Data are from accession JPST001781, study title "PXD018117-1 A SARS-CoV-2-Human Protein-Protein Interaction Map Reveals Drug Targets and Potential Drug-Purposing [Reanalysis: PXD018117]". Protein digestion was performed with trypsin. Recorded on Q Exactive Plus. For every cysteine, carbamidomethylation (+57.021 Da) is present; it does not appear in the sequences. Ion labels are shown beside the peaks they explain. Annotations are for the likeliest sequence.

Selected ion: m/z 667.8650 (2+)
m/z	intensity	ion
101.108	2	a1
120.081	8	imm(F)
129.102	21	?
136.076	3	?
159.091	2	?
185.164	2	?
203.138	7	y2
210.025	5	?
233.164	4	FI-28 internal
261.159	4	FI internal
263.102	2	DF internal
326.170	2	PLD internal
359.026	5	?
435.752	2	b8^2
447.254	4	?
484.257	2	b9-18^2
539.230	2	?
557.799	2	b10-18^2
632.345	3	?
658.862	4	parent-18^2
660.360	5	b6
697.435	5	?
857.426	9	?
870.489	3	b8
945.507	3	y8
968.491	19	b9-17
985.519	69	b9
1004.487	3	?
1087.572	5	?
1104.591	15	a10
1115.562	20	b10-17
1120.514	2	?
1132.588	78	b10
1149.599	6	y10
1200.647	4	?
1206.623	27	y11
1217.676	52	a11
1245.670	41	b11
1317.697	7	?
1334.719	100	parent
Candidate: KGGFNRPLDFIA - 0.99
Modifications: none; Molecular formula: C62H95N17O16; Monoisotopic mass: 1333.7143 Da; Explained intensity: 85%; Backbone bonds with an ion: 8 of 11; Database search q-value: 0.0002; Measured neutral mass: 1333.715 Da; Order taken from the database: G3-F4, N5-R6, P7-L8